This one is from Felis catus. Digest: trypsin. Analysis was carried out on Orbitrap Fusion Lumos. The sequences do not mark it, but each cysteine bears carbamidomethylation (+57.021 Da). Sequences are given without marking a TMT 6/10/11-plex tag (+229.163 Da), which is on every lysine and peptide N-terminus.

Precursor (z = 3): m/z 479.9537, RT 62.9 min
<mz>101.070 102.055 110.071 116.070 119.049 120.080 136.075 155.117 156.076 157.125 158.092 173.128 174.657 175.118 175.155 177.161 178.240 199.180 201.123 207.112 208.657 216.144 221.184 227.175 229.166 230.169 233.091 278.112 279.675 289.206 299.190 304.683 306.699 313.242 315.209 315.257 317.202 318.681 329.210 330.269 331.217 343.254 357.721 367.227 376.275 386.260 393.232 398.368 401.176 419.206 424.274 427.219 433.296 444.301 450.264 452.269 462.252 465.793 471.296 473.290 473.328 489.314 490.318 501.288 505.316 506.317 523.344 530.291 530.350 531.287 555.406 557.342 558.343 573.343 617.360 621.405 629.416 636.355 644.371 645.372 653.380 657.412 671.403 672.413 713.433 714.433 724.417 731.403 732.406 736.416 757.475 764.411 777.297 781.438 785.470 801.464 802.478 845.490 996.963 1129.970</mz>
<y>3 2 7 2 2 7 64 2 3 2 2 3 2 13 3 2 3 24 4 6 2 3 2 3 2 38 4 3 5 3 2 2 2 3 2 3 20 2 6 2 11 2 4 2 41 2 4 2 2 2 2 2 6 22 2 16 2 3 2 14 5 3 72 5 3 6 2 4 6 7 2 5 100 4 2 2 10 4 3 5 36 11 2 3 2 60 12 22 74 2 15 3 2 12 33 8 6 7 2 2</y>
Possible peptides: {"TLNVGAYNK": 0.99}
Elemental formula: C59[13C]8H110N14[15N]2O18
Mass error: -0.0 ppm
Matched intensity: 59%
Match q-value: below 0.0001
Protein match: Palmitoyl-protein thioesterase 1 (PPT1, A0ABI8AIZ6)
Species: Felis catus
Stretches of unproven order: none
Marked peaks: Imm-Y 136.075, tag ion 230.169, internal YN 278.112, y(3)-NH3++ 318.681, b(1) 331.217, y(1) 376.275, b(2) 444.301, y(2)-NH3 473.290, y(2) 490.318, a(3) 530.350, b(3) 558.343, a(4) 629.416, y(3)-NH3 636.355, y(3) 653.380, b(4) 657.412, b(5) 714.433, y(4) 724.417, a(6) 757.475, y(5)-NH3 764.411, y(5) 781.438, b(6) 785.470